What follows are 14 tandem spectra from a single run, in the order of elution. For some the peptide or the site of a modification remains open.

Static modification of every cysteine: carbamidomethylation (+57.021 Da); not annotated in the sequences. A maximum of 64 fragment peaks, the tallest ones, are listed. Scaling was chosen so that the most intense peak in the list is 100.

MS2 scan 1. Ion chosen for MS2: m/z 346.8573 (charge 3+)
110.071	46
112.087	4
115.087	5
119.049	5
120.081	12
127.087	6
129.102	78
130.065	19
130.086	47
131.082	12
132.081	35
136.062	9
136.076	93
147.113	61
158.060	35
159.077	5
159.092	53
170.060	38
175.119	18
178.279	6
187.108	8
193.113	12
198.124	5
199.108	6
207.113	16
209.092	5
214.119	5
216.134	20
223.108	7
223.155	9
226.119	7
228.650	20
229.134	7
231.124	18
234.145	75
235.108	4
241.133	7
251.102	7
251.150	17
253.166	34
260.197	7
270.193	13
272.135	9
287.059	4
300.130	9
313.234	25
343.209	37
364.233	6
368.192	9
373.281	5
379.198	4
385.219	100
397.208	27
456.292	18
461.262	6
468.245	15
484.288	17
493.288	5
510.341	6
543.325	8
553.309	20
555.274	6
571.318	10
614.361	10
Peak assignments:
147.113: y1
234.145: y2
397.208: y3
199.108: y3^2
468.245: y4
555.274: y5
270.193: b2
385.219: b3
193.113: b3^2
484.288: b4
571.318: b5
129.102: y1-18
130.086: y1-17
216.134: y2-18
379.198: y3-18
253.166: b2-17
127.087: b2-17^2
368.192: b3-17
553.309: b5-18
456.292: a4
543.325: a5
131.082: int. SA-28
159.077: int. SA
187.108: int. VS
207.113: int. AY-28
223.108: int. YS-28
235.108: int. AY
251.102: int. YS
272.135: int. RD
112.087: imm. R-17
136.076: imm. Y
Rank 1: LRDVSAYSK
Estimated probability: 99%
Modified residues: none | Molecular formula: C45H75N13O15 | Precursor error: -0.5 ppm | Bonds covered: 7 of 8

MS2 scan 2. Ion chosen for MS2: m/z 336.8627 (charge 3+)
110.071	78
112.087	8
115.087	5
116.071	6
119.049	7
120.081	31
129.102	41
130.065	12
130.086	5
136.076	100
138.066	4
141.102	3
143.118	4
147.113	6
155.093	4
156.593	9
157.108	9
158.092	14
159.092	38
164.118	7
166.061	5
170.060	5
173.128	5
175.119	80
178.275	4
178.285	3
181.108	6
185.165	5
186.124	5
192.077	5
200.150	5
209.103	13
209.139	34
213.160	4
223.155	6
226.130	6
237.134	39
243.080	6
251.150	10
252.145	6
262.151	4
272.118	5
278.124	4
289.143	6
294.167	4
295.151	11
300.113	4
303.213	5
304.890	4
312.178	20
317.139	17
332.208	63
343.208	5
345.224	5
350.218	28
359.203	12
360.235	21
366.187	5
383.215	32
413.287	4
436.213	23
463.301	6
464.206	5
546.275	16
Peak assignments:
175.119: y1
312.178: y2
156.593: y2^2
383.215: y3
546.275: y4
237.134: b2
350.218: b3
463.301: b4
157.108: y1-18
158.092: y1-17
294.167: y2-18
295.151: y2-17
366.187: y3-17
332.208: b3-18
209.139: a2
181.108: int. AH-28
185.165: int. VL-28
209.103: int. AH
213.160: int. VL
110.071: imm. H
112.087: imm. R-17
136.076: imm. Y
Rank 1: HVLLYAHR
Estimated probability: 99%
Modified residues: none | Molecular formula: C47H73N15O10 | Precursor error: -0.2 ppm | Bonds covered: 6 of 7

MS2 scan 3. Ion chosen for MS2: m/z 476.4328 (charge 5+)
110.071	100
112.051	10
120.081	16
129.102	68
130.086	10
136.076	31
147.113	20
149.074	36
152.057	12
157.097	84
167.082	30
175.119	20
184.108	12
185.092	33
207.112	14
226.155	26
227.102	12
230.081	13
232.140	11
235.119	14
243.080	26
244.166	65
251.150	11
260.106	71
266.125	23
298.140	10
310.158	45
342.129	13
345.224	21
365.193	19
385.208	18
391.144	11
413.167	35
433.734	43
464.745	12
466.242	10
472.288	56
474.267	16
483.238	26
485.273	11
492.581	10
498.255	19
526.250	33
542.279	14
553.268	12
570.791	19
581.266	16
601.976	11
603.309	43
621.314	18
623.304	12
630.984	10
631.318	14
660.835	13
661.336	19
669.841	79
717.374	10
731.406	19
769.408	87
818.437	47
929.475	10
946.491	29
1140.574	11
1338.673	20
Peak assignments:
175.119: y1
232.140: y2
345.224: y3
474.267: y4
603.309: y5
731.406: y6
818.437: y7
946.491: y8
542.279: y9^2
1140.574: y10
570.791: y10^2
621.314: y11^2
1338.673: y12
669.841: y12^2
492.581: y13^3
601.976: y17^3
630.984: y18^3
260.106: b2
391.144: b3
929.475: y8-17
464.745: y8-18^2
660.835: y12-18^2
243.080: b2-17
110.071: imm. H
631.318: y18^3+i
661.336: y12-18^2+i
Rank 1: MQMPSSAGLHPTGHQSKEELGR
Estimated probability: 99%
Modified residues: none | Molecular formula: C98H160N32O33S2 | Precursor error: +0.4 ppm | Bonds covered: 17 of 21

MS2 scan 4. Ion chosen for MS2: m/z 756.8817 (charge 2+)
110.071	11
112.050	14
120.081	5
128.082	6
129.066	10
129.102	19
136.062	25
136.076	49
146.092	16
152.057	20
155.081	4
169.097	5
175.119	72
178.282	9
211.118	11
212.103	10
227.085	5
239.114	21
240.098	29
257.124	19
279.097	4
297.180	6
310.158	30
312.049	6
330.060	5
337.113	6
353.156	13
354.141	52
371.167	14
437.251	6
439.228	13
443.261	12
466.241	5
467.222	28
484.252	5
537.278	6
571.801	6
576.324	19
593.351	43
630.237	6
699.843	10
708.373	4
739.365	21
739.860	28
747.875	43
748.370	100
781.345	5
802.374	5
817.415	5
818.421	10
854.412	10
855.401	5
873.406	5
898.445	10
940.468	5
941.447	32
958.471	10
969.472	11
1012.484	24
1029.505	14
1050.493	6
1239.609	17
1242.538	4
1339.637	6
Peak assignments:
175.119: y1
593.351: y4
708.373: y5
958.471: y7
1029.505: y8
571.801: y9^2
257.124: b2
371.167: b3
484.252: b4
576.324: y4-17
854.412: y6-17
940.468: y7-18
941.447: y7-17
1012.484: y8-17
1239.609: y10-17
239.114: b2-18
240.098: b2-17
353.156: b3-18
354.141: b3-17
466.241: b4-18
467.222: b4-17
537.278: b5-18
747.875: precursor-18^2
748.370: precursor-17^2
279.097: int. YD
136.076: imm. Y
Rank 1: QQNLASYDYVRR
Estimated probability: 99%
Modified residues: none | Molecular formula: C65H101N21O21 | Precursor error: +0.5 ppm | Bonds covered: 7 of 11

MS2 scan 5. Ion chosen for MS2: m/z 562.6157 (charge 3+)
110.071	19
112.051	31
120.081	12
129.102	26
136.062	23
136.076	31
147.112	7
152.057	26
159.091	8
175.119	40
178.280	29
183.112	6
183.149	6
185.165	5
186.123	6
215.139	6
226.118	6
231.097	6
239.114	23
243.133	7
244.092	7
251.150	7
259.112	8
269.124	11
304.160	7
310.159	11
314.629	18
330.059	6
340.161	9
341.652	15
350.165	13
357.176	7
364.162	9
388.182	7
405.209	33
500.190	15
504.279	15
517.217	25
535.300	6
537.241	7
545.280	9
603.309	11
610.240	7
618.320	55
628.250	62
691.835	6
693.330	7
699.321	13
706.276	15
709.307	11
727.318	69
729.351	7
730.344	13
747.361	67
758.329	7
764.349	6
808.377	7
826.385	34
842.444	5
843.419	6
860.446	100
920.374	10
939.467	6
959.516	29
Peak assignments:
175.119: y1
304.160: y2
405.209: y3
504.279: y4
618.320: y5
747.361: y6
860.446: y7
959.516: y8
239.114: b2
340.161: b3
500.190: b4
628.250: b5
314.629: b5^2
727.318: b6
364.162: b6^2
826.385: b7
939.467: b8
691.835: b12^2
388.182: y3-17
729.351: y6-18
843.419: y7-17
610.240: b5-18
709.307: b6-18
808.377: b7-18
699.321: a6
215.139: int. IE-28
231.097: int. TE
243.133: int. IE
244.092: int. EN
357.176: int. IEN
110.071: imm. H
Rank 1: THTCQVVIENVTER
Estimated probability: 99%
Modified residues: only the fixed ones | Molecular formula: C69H116N22O25S | Precursor error: +3.0 ppm | Bonds covered: 12 of 13

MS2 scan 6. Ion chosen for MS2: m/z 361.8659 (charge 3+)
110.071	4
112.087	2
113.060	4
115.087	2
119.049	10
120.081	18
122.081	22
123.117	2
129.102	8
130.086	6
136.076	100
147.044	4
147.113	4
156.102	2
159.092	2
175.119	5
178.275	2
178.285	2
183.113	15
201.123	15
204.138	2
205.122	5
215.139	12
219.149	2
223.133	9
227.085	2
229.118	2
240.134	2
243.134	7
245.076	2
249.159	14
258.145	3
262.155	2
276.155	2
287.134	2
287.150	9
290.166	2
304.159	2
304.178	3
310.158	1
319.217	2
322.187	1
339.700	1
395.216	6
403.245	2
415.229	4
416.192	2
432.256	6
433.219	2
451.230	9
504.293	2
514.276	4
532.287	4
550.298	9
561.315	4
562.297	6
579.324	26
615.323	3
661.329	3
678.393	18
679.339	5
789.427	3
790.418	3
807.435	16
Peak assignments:
147.113: y1
276.155: y2
432.256: y3
579.324: y4
290.166: y4^2
678.393: y5
339.700: y5^2
807.435: y6
129.102: y1-18
130.086: y1-17
258.145: y2-18
415.229: y3-17
561.315: y4-18
562.297: y4-17
789.427: y6-18
395.216: y6-18^2
790.418: b6-18
249.159: a2
201.123: int. EV-28
215.139: int. IE-28
229.118: int. EV
243.134: int. IE
304.178: int. FR
403.245: int. VFR
433.219: int. FRE
532.287: int. EVFR
112.087: imm. R-17
120.081: imm. F
136.076: imm. Y
Rank 1: YIEVFREK
Estimated probability: 99%
Modified residues: none | Molecular formula: C51H78N12O14 | Precursor error: -0.2 ppm | Bonds covered: 6 of 7

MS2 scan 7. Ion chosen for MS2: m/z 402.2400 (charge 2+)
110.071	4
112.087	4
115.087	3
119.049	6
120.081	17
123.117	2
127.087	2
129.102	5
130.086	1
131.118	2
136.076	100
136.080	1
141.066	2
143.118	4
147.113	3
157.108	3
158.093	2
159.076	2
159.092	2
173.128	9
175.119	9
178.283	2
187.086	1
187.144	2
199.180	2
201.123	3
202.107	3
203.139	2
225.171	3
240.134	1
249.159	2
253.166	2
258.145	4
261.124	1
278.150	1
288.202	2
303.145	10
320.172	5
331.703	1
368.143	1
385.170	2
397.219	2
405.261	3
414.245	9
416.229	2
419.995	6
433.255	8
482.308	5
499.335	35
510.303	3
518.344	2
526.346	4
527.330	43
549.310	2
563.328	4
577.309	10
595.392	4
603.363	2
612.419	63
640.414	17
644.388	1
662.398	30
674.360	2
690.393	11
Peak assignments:
147.113: y1
258.145: b3
414.245: b4
129.102: y1-18
130.086: y1-17
240.134: b3-18
397.219: b4-17
143.118: a2
112.087: imm. R-17
Rank 1: AVSRAATK
Estimated probability: 55%

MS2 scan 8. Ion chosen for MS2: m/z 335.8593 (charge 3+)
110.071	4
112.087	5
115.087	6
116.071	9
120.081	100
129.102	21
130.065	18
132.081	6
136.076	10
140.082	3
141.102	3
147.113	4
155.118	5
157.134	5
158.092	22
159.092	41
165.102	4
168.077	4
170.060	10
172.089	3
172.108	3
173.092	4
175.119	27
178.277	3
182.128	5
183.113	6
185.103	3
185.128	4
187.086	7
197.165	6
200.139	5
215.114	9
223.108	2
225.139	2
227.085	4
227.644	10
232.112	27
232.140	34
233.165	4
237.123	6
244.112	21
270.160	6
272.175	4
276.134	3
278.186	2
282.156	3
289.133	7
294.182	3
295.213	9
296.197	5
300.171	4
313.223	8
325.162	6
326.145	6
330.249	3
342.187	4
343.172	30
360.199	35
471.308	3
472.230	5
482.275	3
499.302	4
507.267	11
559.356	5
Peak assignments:
175.119: y1
232.140: y2
360.199: y3
507.267: y4
200.139: b2
313.223: b3
499.302: b4
158.092: y1-17
215.114: y2-17
342.187: y3-18
343.172: y3-17
172.089: y3-17^2
182.128: b2-18
183.113: b2-17
295.213: b3-18
296.197: b3-17
482.275: b4-17
471.308: a4
157.134: int. AL-28
185.128: int. AL
272.175: int. LW-28
276.134: int. FQ
300.171: int. LW
112.087: imm. R-17
120.081: imm. F
159.092: imm. W
Rank 1: KALWFQGR
Estimated probability: 99%
Modified residues: none | Molecular formula: C48H72N14O10 | Precursor error: +0.5 ppm | Bonds covered: 6 of 7

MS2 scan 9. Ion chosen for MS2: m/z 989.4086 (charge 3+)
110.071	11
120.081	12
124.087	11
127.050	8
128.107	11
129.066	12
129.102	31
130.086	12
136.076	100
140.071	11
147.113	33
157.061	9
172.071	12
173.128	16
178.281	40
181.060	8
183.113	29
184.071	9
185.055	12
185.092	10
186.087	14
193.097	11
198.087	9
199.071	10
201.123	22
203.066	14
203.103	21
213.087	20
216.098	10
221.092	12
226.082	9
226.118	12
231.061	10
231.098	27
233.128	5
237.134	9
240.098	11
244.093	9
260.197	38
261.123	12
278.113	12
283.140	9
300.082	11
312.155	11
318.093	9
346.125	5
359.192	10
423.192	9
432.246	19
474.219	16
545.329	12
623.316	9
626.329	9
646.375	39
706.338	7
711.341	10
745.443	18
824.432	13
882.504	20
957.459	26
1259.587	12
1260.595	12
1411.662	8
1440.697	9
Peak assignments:
147.113: y1
260.197: y2
432.246: y4
545.329: y5
646.375: y6
745.443: y7
882.504: y8
201.123: b2
129.102: y1-18
130.086: y1-17
183.113: b2-18
312.155: b3-18
173.128: a2
300.082: int. DDS-18
318.093: int. DDS
346.125: int. TED
110.071: imm. H
Rank 1: VTETEDDSDSDSDDDEDDVHVTIGDIK
Estimated probability: 90%
Modified residues: none | Molecular formula: C117H180N30O60 | Precursor error: +2.8 ppm | Bonds covered: 8 of 26

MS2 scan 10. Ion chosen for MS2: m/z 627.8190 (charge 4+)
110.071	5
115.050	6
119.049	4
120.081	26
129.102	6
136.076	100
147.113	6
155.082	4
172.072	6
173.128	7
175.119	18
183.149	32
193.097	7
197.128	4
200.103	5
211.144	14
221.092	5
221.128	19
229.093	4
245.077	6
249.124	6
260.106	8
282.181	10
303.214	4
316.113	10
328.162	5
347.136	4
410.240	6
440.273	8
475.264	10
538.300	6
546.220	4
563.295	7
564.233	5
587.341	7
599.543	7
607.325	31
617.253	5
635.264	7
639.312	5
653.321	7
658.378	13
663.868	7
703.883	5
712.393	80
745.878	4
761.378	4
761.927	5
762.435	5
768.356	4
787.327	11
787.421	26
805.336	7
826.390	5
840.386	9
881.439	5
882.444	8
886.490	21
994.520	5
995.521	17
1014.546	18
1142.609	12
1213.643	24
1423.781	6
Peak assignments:
175.119: y1
303.214: y2
440.273: y3
587.341: y4
658.378: y5
787.421: y6
886.490: y7
1014.546: y8
1142.609: y9
1213.643: y10
607.325: y10^2
663.868: y11^2
1423.781: y12
712.393: y12^2
475.264: y12^3
761.927: y13^2
249.124: b2
564.233: b5
635.264: b6
563.295: y9-17^2
703.883: y12-17^2
546.220: b5-18
617.253: b6-18
805.336: b8-18
221.128: a2
183.149: int. PI-28
197.128: int. VP
200.103: int. AQ
211.144: int. PI
245.077: int. DE
282.181: int. PIA
316.113: int. DEA
328.162: int. AQQ
410.240: int. PIAQ
538.300: int. PIAQQ
110.071: imm. H
120.081: imm. F
136.076: imm. Y
762.435: y13^2+i
Rank 1: TFDEAASTYVPIAQQVEAFHKR
Estimated probability: 99%
Modified residues: none | Molecular formula: C113H170N30O35 | Precursor error: +1.0 ppm | Bonds covered: 16 of 21

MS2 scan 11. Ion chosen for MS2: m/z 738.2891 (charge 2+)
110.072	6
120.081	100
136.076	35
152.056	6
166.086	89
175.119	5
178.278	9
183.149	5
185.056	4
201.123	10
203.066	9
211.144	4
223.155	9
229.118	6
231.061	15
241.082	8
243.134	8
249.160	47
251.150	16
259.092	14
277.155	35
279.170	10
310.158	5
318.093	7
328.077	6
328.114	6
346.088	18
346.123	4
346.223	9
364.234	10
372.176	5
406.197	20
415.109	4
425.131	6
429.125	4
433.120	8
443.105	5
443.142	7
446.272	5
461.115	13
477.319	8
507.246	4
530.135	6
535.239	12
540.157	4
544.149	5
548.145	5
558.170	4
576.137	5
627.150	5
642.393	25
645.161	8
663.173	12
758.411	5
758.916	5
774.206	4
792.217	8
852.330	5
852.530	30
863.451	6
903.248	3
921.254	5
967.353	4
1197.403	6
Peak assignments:
166.086: y1
279.170: y2
277.155: b2
406.197: b3
535.239: b4
852.330: b7
967.353: b8
1197.403: b10
249.160: a2
507.246: a4
185.056: int. SD-18
201.123: int. DL-28
203.066: int. SD
229.118: int. DL
231.061: int. DD
241.082: int. EE-18
243.134: int. LE
259.092: int. EE
318.093: int. SDD
328.114: int. EES-18
346.088: int. DDD
346.123: int. EES
372.176: int. LEE
433.120: int. SDDD
461.115: int. DDDD
120.081: imm. F
136.076: imm. Y
Rank 1: YLEESDDDDDLF
Estimated probability: 99%
Modified residues: none | Molecular formula: C63H86N12O29 | Precursor error: +0.9 ppm | Bonds covered: 7 of 11
Probable co-eluting peptide: HLILPEKYPPPTELLDLQPLPVSALR (4+), giving y1 175.119, b2 251.150, b3 364.234, y4 446.272, b4 477.319, y6 642.393, y8 852.530

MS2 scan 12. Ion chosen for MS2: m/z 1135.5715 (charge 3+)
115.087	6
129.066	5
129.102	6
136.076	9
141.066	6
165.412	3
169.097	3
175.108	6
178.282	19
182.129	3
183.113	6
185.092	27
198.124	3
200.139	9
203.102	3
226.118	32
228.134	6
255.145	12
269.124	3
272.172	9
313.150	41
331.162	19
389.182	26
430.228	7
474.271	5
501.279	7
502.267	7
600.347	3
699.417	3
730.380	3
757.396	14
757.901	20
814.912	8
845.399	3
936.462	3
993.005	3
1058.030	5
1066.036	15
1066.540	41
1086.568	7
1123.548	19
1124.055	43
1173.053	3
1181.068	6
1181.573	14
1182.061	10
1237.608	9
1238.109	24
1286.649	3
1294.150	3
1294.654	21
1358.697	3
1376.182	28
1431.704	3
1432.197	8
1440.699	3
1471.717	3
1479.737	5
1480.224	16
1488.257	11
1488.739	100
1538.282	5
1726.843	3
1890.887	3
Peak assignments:
272.172: y2
501.279: y4
600.347: y5
699.417: y6
1086.568: y9
1286.649: y11
757.396: y13^2
814.912: y14^2
1066.036: y18^2
1123.548: y19^2
1181.068: y20^2
1237.608: y21^2
1294.150: y22^2
203.102: b2
331.162: b3
430.228: b4
255.145: y2-17
1479.737: y25-17^2
185.092: b2-18
313.150: b3-18
175.108: a2
389.182: int. PQY
502.267: int. PQYI
730.380: int. PQYILD
136.076: imm. Y
757.901: y13^2+i
1124.055: y19^2+i
1181.573: y20^2+i
1238.109: y21^2+i
Rank 1: TTQVPQYILDDFIQNDRAAECNIVVTQPR
Estimated probability: 99%
Modified residues: only the fixed ones | Molecular formula: C147H234N42O49S | Precursor error: +2.8 ppm | Bonds covered: 16 of 28

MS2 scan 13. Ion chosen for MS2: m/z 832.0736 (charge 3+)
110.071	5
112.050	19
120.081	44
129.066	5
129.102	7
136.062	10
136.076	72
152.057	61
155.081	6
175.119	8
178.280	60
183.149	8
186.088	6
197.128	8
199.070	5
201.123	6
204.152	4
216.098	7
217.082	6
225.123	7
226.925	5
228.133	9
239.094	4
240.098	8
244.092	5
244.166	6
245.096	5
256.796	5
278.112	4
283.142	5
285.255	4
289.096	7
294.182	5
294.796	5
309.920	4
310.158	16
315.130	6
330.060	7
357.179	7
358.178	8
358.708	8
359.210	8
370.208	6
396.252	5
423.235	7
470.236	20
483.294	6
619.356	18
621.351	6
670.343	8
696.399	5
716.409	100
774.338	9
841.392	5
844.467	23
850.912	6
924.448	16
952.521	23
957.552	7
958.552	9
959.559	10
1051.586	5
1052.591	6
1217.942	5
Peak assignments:
175.119: y1
423.235: y3
619.356: y5
716.409: y6
358.708: y6^2
844.467: y7
957.552: y8
201.123: b2
294.182: int. PPV
358.178: int. PM[+15.9949]L
370.208: int. QLQ
120.081: imm. F
958.552: y8+i
959.559: y8+2i
Rank 1: LSCQPM[+15.9949]LSVDDFQLQPPVTFR
Estimated probability: 90%
Modified residues: oxidation on M6 | Molecular formula: C110H172N28O34S2 | Precursor error: -1.7 ppm | Bonds covered: 7 of 20

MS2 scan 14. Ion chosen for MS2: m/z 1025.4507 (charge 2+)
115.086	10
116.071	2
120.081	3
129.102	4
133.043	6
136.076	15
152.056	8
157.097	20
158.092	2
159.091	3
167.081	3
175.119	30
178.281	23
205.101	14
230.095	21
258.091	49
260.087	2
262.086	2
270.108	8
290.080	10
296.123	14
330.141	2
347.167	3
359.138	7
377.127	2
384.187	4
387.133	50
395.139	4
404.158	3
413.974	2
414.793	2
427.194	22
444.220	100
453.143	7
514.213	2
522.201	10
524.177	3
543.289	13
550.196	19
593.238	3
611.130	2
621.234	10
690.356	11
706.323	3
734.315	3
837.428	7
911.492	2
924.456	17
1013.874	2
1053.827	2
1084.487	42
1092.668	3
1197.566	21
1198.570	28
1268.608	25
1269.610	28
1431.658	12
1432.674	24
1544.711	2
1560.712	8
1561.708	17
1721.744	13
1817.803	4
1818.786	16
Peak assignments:
175.119: y1
347.167: y3
444.220: y4
543.289: y5
690.356: y6
837.428: y7
924.456: y8
1084.487: y9
1197.566: y10
1268.608: y11
1560.712: y13
1817.803: y15
158.092: y1-17
330.141: y3-17
427.194: y4-17
205.101: a2
230.095: int. PC-28
258.091: int. PC
262.086: int. CE-28
270.108: int. PGD
290.080: int. CE
377.127: int. CSF-18
387.133: int. PCE
395.139: int. CSF
453.143: int. CEY
524.177: int. CEYA
550.196: int. PCEY
621.234: int. PCEYA
734.315: int. PCEYAL
120.081: imm. F
133.043: imm. C(cam)
136.076: imm. Y
1198.570: y10+i
1269.610: y11+i
Rank 1: TMPCEYALCSFFVPGDR
Estimated probability: 99%
Modified residues: only the fixed ones | Molecular formula: C90H132N22O27S3 | Precursor error: +3.6 ppm | Bonds covered: 12 of 16

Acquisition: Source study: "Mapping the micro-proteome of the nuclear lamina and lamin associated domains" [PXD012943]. Source organism: Mus musculus. Digest: trypsin. Which instrument and fragmentation? LTQ Orbitrap and HCD.